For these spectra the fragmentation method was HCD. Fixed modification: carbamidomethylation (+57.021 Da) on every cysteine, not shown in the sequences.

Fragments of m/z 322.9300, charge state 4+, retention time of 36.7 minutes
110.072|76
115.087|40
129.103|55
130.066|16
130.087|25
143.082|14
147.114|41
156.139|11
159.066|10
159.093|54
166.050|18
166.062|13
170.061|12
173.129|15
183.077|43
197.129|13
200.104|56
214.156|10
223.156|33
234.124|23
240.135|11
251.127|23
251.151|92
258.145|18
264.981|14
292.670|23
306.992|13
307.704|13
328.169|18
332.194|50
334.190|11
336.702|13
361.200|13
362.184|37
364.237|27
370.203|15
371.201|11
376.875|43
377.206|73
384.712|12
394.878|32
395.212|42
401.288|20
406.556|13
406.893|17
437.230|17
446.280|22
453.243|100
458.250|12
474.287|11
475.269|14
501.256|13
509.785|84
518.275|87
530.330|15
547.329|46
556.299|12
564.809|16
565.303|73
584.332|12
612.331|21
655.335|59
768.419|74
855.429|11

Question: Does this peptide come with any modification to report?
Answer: None.

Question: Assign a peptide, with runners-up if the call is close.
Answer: AAQLHLHWGQK (0.99)

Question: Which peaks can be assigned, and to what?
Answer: immonium H = 110.07; a2 = 115.09; y1-H2O = 129.10; y1-NH3 = 130.09; b2 = 143.08; y1 = 147.11; immonium W = 159.09; internal-AQ = 200.10; internal-LH-CO = 223.16; y4-NH3^2+ = 251.13; internal-LH = 251.15; y2-NH3 = 258.15; y5^2+ = 328.17; y3 = 332.19; internal-LHL = 364.24; y6^2+ = 384.71; y10^3+ = 406.56; y10^3+ isotope = 406.89; internal-LHW = 437.23; y7^2+ = 453.24; y8^2+ = 509.79; y4 = 518.28; y9-NH3^2+ = 565.30; y5 = 655.34; y6 = 768.42

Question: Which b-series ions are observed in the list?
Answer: b2.

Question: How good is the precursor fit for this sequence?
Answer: The m/z calculates to 322.9282, so the error is +5.6 ppm.